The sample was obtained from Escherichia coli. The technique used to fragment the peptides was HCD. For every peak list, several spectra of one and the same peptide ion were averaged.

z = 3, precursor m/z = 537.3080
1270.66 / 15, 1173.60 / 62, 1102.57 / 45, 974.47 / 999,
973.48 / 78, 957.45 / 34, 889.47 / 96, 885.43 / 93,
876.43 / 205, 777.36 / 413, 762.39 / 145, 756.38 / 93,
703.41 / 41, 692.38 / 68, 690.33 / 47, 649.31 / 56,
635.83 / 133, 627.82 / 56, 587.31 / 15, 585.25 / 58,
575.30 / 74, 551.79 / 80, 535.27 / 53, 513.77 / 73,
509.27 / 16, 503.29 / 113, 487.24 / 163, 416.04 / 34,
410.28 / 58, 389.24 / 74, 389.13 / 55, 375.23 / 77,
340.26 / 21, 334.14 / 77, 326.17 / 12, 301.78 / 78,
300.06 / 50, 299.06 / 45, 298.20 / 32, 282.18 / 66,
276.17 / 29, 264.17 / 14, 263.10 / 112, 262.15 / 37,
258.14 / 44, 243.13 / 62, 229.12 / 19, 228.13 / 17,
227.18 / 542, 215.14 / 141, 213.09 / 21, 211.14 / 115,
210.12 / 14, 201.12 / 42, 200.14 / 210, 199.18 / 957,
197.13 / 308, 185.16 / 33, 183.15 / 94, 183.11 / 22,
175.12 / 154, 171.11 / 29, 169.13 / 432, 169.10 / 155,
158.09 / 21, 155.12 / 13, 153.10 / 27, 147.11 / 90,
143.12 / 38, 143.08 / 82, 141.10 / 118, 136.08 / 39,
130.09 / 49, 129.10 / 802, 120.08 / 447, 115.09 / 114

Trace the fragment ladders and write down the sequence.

The precursor appears at m/z 537.3080 with charge 3+; its neutral mass is 1608.902 Da.

Series: y; read from: C-terminus; start: water plus a proton (19.018):
y1 175.12: +156.10 = R
y2 276.17: +101.05 = T
y3 375.23: +99.06 = V
y 535.27: +160.04 = a gap that could be C + G
y 649.31: +114.04 = N
y 762.39: +113.08 = L/I
y 974.47: +212.08 = a gap that could be D + P
y 1102.57: +128.10 = K
y 1173.60: +71.03 = A
y 1270.66: +97.06 = P
From the final y ion to the whole peptide (MH+): 339.25 = a gap (residues unknown)

b series, read from the N-terminus, beginning at a proton (1.007):
b2 227.18: +226.17 = possibly L/I + L/I
b3 340.26: +113.08 = L/I

Together the steps give (226.17 Da)LPAK(212.08 Da)LN(160.04 Da)VTR, with each open stretch written as its mass. Mass does not tell L from I, so L stands for either.

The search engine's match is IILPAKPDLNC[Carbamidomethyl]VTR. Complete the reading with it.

226.17 = II (calculated 226.168)
212.08 = PD (calculated 212.080)
160.04 = C[Carbamidomethyl] (calculated 160.031)
The whole peptide comes to 1608.902 Da, against 1608.902 measured.

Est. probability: 99%
Ions assigned:
y1: 175.12
y2: 276.17
y3: 375.23
y4: 535.27
y5: 649.31
y6: 762.39
y8: 974.47
y9: 1102.57
y9^2+: 551.79
y10: 1173.60
y10^2+: 587.31
y11: 1270.66
y11^2+: 635.83
y12^2+: 692.38
b2: 227.18
b3: 340.26
y1-NH3: 158.09
y8-NH3: 957.45
a2: 199.18
int(LPA): 282.18
int(PDL): 326.17
int(LPAK): 410.28
int(PAKPD): 509.27